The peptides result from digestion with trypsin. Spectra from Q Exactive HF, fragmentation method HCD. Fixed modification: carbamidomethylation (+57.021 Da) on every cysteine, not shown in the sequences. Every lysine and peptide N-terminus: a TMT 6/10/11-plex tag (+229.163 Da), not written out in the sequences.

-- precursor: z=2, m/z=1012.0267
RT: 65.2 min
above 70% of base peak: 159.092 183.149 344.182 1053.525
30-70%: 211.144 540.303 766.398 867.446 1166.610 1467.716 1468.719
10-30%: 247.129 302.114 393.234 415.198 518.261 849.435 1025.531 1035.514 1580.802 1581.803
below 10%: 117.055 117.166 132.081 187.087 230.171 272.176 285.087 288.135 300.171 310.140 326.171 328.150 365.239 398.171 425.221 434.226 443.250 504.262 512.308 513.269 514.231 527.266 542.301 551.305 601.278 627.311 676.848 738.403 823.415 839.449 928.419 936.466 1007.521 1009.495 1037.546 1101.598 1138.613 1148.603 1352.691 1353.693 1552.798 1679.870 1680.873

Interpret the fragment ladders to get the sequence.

Precursor m/z 1012.0267 at 2+ works out to 2022.039 Da neutral mass.

y ions, from the C-terminus, starting at water plus a proton (19.018):
y2 247.129: +228.111 = a gap that could be D + L/I, or E + V, or M + P
y3 344.182: +97.053 = P
y4 443.250: +99.068 = V
Gap between the last y ion and the whole peptide (MH+): 1579.80 = residues not identified by this step

b series, read from the N-terminus, beginning at a proton (1.007):
b1 393.234: +392.227 = Y with the terminal +229.16
b2 540.303: +147.069 = F
b4 766.398: +226.095 = a gap that could be E + P
b5 867.446: +101.048 = T
b6 1053.525: +186.079 = W
b7 1166.610: +113.085 = L/I
b8 1352.691: +186.081 = W
b9 1467.716: +115.025 = D
b10 1580.802: +113.086 = L/I
b11 1679.870: +99.068 = V
Last b ion to MH+ minus water: 325.17 = residues not identified by this step

Together the steps give YF<gap 226.095>TWLWDLVP<gap 228.111>, with each open stretch written as its mass. Mass does not tell L from I, so L stands for either.

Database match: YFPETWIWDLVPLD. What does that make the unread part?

Gap 226.095 -> PE (226.095)
Gap 228.111 -> LD (228.111)
Its calculated mass is 2022.034 Da, and the precursor gives 2022.039.

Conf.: 99%
Fragment assignments:
- 344.182: y3+
- 183.149: int(PL-CO)
- 1053.525: b6+
- 159.092: immonium W
- 867.446: b5+
- 211.144: int(PL)
- 1166.610: b7+
- 540.303: b2+
- 1468.719: b9+ 13C
- 1467.716: b9+
- 766.398: b4+
- 849.435: b5-H2O+
- 247.129: y2+
- 415.198: int(IWD)
- 393.234: b1+
- 302.114: int(WD)
- 1581.803: b10+ 13C
- 1025.531: a6+
- 1035.514: b6-H2O+
- 1580.802: b10+
- 230.171: tag ion
- 512.308: a2+
- 1680.873: b11+ 13C
- 300.171: int(WI)
- 272.176: int(WI-CO)
- 288.135: int(TW)
- 443.250: y4+
- 1353.693: b8+ 13C
- 1138.613: a7+
- 1352.691: b8+
- 839.449: a5+
- 365.239: a1+
- 1679.870: b11+
- 738.403: a4+
- 326.171: y3-H2O+
- 514.231: int(PETW)
- 601.278: int(WIWD)
- 627.311: int(PETWI)
- 1552.798: a10+
- 328.150: int(PET)
- 1148.603: b7-H2O+
- 310.140: int(PET-H2O)